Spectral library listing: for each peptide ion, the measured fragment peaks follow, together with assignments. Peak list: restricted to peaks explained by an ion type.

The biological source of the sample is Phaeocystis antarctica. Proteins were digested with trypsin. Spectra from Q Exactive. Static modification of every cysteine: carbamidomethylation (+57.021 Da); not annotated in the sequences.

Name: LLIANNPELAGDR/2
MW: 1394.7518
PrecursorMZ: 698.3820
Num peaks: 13
102.0554 204 imm(E)
175.1189 677 y1
199.1801 821 a2
227.1749 999 b2
340.2592 149 b3
379.1956 131 y7²⁺
418.2042 132 y4
531.2882 193 y5
757.3824 817 y7
871.4222 322 y8
985.4702 370 y9
1056.5043 602 y10
1169.5918 316 y11
Conf.: 99%

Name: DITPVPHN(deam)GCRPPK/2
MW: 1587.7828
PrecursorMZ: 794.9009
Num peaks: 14
110.0715 60 imm(H)
129.1021 124 y1-H2O
201.1231 175 a2
229.1181 285 b2
235.1187 115 int(PH)
330.1666 117 b3
341.2166 97 y3
483.7349 109 y8²⁺
532.2571 999 y9²⁺
630.3229 159 y11²⁺
714.3744 443 y6
829.4016 408 y7
966.4655 103 y8
1063.5137 697 y9
Conf.: 99%

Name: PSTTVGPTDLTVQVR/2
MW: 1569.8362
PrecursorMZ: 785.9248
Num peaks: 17
157.0967 76 a2
167.0814 65 b2-H2O
175.1192 304 y1
185.0918 144 b2
268.1282 79 b3-H2O
286.1402 64 b3
369.1765 278 b4-H2O
387.1890 81 b4
402.2474 71 y3
468.2453 60 b5-H2O
486.2528 48 b5
715.4455 156 y6
830.4648 58 y7
931.5217 83 y8
1028.5732 359 y9
1085.5946 999 y10
1184.6676 221 y11
Conf.: 99%